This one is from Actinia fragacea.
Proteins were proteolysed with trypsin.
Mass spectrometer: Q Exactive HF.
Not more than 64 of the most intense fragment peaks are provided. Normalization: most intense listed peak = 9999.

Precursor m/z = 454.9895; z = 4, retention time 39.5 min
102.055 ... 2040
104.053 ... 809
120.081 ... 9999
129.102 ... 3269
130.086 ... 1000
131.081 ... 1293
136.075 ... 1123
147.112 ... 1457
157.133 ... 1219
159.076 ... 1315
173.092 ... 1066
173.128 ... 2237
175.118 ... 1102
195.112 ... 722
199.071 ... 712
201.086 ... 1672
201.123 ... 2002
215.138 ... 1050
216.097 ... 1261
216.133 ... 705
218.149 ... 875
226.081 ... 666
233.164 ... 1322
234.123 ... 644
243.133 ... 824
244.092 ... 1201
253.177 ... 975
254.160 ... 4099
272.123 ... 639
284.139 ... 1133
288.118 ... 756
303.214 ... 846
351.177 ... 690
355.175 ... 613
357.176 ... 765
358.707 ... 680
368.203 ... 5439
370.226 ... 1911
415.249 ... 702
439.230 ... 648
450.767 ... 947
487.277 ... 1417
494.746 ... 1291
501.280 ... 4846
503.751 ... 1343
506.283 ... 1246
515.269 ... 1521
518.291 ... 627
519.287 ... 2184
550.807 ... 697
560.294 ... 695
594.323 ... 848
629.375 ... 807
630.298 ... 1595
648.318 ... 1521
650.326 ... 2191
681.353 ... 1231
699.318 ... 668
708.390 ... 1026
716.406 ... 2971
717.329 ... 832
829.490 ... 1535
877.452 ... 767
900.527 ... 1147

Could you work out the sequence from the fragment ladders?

For the precursor at m/z 454.9895 in charge state 4+, the neutral mass is 1815.929 Da.

y fragments, read from the C-terminus, starting with one water and one proton (19.018):
y1 147.112: +128.094 = K
y2 218.149: +71.037 = A
y4 501.280: +283.131 = maybe P + W; order not shown
y5 629.375: +128.095 = K
y6 716.406: +87.031 = S
y7 829.490: +113.084 = L/I
y8 900.527: +71.037 = A
MH+ minus the last y ion: 916.41 = residues not identified by this step

The b series goes from the N-terminus, and its starting value is a proton (1.007):
b2 254.160: +253.153 = maybe P + R; order not shown
b3 368.203: +114.043 = N
b4 515.269: +147.066 = F
b5 630.298: +115.029 = D
b6 717.329: +87.031 = S

Joining the ladders at b 717.329 and y 900.527: 200.09 = maybe A + E; order not shown

These steps get as far as [253.153]NFDS[200.09]ALSK[283.131]AK, leaving the gaps open. I and L are not distinguished.

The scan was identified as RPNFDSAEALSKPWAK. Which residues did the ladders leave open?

253.153 = RP (calculated 253.154)
200.09 = AE (calculated 200.080)
283.131 = PW (calculated 283.132)
Peptide mass: 1815.927 Da (calculated).

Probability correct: 0.99
Explained peaks:
102.055,Imm-E
120.081,Imm-F
129.102,y1-H2O+
130.086,y1-NH3+
131.081,int. SA-CO
147.112,y1+
159.076,int. SA
173.092,int. AE-CO
201.086,int. AE
201.123,y2-NH3+
216.133,int. SK
218.149,y2+
254.160,b2+
272.123,int. AEA
284.139,int. PW
288.118,int. SAE
351.177,b3-NH3+
355.175,int. PWA
358.707,y6++
368.203,b3+
415.249,y7++
450.767,y8++
487.277,a4+
501.280,y4+
506.283,y9-H2O++
515.269,b4+
550.807,y10++
594.323,y11++
629.375,y5+
630.298,b5+
699.318,b6-H2O+
716.406,y6+
717.329,b6+
829.490,y7+
900.527,y8+